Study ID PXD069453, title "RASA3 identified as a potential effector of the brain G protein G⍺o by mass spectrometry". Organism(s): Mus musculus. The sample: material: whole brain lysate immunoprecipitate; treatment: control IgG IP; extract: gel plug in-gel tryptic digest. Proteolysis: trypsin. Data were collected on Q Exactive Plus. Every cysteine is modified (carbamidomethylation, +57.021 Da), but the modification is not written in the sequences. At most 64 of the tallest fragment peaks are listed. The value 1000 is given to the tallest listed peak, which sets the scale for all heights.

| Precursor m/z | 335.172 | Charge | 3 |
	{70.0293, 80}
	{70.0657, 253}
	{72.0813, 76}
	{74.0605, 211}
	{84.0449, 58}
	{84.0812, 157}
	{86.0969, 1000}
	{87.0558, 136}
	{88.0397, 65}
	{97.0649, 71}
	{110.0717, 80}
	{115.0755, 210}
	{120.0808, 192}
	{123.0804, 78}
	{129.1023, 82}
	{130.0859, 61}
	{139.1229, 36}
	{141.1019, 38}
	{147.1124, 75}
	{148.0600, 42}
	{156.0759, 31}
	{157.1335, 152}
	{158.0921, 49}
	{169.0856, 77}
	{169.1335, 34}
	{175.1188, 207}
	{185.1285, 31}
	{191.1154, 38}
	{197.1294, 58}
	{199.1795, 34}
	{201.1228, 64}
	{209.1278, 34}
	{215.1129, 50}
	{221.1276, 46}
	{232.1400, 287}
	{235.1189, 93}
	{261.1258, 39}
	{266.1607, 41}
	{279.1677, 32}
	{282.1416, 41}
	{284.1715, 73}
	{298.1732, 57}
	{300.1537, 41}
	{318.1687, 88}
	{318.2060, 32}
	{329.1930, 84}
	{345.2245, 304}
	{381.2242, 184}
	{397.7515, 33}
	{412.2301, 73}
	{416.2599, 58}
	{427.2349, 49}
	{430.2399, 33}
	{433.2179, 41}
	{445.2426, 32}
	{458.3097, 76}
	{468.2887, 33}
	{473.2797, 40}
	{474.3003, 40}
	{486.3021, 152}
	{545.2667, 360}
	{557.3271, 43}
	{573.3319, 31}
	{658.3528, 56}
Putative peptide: M(ox)LTFNPHK
Confidence: high
Modifications: oxidation on M1; Chemical formula: C45H70N12O12S; Monoisotopic mass: 1002.4957 Da; Matched intensity: 43%; Bonds covered: 4 of 7; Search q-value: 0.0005
Fragment matches: {"70.0657": "Imm-P", "74.0605": "y1++", "84.0812": "Imm-K-NH3", "86.0969": "Imm-L/I", "87.0558": "Imm-N", "110.0717": "Imm-H", "120.0808": "Imm-F", "129.1023": "y1-H2O+", "130.0859": "y1-NH3+", "147.1124": "y1+", "191.1154": "y3++", "197.1294": "b2-CH4SO+", "261.1258": "b2+", "266.1607": "y2-H2O+", "284.1715": "y2+", "298.1732": "b3-CH4SO+", "381.2242": "y3+", "445.2426": "b4-CH4SO+"}
Probable co-eluting peptide: RTATDLIGR (3+), giving y1+ 175.1188, y2+ 232.1400, b3+ 329.1930, y3+ 345.2245, b4+ 430.2399, y4+ 458.3097, b5+ 545.2667, y5+ 573.3319, b6+ 658.3528